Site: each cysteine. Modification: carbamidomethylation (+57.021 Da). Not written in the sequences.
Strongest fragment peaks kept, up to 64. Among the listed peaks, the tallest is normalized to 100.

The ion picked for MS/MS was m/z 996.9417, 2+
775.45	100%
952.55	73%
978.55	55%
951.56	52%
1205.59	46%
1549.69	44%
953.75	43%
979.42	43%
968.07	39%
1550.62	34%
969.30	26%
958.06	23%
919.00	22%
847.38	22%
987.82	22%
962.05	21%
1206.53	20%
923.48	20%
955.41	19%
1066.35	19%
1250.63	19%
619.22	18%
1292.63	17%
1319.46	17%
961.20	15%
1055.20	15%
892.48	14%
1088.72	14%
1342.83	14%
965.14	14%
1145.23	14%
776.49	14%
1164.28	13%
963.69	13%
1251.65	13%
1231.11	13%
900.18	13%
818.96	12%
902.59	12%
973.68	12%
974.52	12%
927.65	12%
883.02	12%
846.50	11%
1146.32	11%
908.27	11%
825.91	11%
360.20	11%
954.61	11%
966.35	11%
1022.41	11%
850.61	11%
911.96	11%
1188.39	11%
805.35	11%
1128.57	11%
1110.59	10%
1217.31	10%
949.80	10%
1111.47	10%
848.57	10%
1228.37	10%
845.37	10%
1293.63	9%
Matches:
- VADGTPCSPDTSSVCVQGR	near certain, 99%
Modified residues: only the fixed ones
Chemical formula: C78H129N25O32S2
Theoretical neutral mass: 1991.8677 Da
Mass error: +0.6 ppm
Cleavages seen: 9 of 18
Neutral mass: 1991.869 Da
Ions assigned: 360.20 [y3], 619.22 [y5], 775.45 [y14(2+)], 805.35 [y7], 825.91 [y15(2+)], 892.48 [y8], 911.96 [y17(2+)], 987.82 [parent-18(2+)], 1188.39 [b12], 1205.59 [y11], 1206.53 [y11 iso1], 1292.63 [y12], 1293.63 [y12 iso1], 1549.69 [y14], 1550.62 [y14 iso1]

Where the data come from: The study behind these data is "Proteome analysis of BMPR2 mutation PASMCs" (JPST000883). The sample comes from Mus musculus. Recorded for this sample: material: pulmonary artery smooth muscle cells; genotype: BMPR2 mutant, PERK conditional knockout; treatment: hypoxia. Digestion was done with trypsin. Acquired on Orbitrap Fusion ETD. The fragment scans are low resolution (about ±0.5 m/z).